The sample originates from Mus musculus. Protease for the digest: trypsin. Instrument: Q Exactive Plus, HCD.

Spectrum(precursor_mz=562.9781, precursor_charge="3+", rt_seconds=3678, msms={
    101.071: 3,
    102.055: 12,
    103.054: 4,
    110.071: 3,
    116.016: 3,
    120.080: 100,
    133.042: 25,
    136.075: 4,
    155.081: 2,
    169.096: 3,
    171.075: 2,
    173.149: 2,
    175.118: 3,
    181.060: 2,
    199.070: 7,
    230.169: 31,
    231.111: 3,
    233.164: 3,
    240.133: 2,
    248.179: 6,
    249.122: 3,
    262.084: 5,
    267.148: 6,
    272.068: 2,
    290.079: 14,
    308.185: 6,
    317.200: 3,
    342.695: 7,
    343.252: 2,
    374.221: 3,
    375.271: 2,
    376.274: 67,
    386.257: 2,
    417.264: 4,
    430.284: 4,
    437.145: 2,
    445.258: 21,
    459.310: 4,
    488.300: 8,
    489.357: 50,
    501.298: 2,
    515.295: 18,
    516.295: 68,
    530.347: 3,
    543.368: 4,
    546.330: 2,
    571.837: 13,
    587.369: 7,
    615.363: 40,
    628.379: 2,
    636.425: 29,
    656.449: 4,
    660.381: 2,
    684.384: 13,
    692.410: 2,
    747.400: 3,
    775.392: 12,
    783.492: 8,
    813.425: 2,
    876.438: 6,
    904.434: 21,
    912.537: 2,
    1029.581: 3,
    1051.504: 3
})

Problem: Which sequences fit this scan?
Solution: [+229.1629]-SGAAVC[+57.0215]EFFLK[+229.1629]
Assignment confidence: 99%
Other candidates: none in contention

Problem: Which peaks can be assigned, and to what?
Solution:
| m/z | ion |
|---|---|
| 102.055 | immonium E |
| 120.080 | immonium F |
| 133.042 | immonium C(cam) |
| 230.169 | intact tag |
| 262.084 | internal-C[+57.0215]E-CO |
| 272.068 | internal-C[+57.0215]E-H2O |
| 290.079 | internal-C[+57.0215]E |
| 317.200 | b1 |
| 374.221 | b2 |
| 376.274 | y1 |
| 417.264 | a3 |
| 437.145 | internal-C[+57.0215]EF |
| 445.258 | b3 |
| 488.300 | a4 |
| 489.357 | y2 |
| 516.295 | b4 |
| 587.369 | a5 |
| 615.363 | b5 |
| 636.425 | y3 |
| 747.400 | a6 |
| 775.392 | b6 |
| 783.492 | y4 |
| 876.438 | a7 |
| 904.434 | b7 |
| 912.537 | y5 |
| 1051.504 | b8 |

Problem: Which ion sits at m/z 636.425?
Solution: Identity of m/z 636.425: y3 - the last 3 residues (FLK), charge 1+.

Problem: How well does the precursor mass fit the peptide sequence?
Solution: That is an error of -5.4 ppm, since the calculated m/z is 562.9812.

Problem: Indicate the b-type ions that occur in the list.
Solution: b1, b2, b3, b4, b5, b6, b7 and b8.

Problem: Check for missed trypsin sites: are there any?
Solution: Zero.